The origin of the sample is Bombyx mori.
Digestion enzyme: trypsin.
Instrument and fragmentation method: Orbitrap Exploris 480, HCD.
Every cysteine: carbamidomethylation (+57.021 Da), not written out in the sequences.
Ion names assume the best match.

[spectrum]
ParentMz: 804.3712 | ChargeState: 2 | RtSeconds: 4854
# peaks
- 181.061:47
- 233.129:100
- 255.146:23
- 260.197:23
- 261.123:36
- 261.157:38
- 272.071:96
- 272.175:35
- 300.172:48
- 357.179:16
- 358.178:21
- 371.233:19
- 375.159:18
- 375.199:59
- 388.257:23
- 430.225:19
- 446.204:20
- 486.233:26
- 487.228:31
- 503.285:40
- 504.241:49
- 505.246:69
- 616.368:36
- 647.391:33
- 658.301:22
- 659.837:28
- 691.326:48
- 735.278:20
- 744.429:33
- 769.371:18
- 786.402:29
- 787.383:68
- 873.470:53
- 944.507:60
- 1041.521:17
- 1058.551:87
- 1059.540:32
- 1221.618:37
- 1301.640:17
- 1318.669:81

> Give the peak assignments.
233.13 = int PY-CO, 260.20 = y2+, 261.12 = int PY, 272.07 = b2-H2O+, 357.18 = int QLD, 371.23 = y3-NH3+, 388.26 = y3+, 446.20 = int PYNA, 503.29 = y4+, 616.37 = y5+, 659.84 = y11++, 735.28 = b6+, 744.43 = y6+, 873.47 = y7+, 944.51 = y8+, 1041.52 = y9-NH3+, 1058.55 = y9+, 1221.62 = y10+, 1301.64 = y11-NH3+, 1318.67 = y11+

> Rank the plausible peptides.
#1 [Acetyl]-SCPYNAEQLDQLK	near certain

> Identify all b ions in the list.
b6.